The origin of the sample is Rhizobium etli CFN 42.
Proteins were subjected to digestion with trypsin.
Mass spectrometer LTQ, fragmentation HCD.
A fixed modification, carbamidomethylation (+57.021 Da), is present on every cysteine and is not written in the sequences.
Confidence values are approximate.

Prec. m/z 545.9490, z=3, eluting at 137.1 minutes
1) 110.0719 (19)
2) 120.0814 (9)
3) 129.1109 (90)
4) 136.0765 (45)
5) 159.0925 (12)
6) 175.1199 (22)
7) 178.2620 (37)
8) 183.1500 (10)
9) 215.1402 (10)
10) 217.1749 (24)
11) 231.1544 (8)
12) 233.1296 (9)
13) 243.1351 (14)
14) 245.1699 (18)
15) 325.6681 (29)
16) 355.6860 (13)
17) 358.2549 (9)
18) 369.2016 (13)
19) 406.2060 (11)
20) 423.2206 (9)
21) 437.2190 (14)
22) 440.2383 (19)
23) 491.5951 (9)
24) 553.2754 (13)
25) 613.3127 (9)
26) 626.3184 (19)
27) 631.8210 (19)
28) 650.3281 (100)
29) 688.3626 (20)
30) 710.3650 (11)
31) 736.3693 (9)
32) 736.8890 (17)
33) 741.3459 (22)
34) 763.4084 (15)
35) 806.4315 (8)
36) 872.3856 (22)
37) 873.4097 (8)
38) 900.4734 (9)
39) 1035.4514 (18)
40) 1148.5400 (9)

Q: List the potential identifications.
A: YPLTNFHLPFGSSR
Reliability: near certain, 99%

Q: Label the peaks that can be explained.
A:
ion	m/z
immonium H	110.0719
immonium F	120.0814
immonium Y	136.0765
y1	175.1199
int LT	215.1402
a2	233.1296
y6 2+	325.6681
y4	406.2060
b7 2+	437.2190
y13 3+	491.5951
y5	553.2754
y11 2+	631.8210
y6	650.3281
y12 2+	688.3626
int PLTNFH	710.3650
b6	736.3693
y13 2+	736.8890
y7	763.4084
y8	900.4734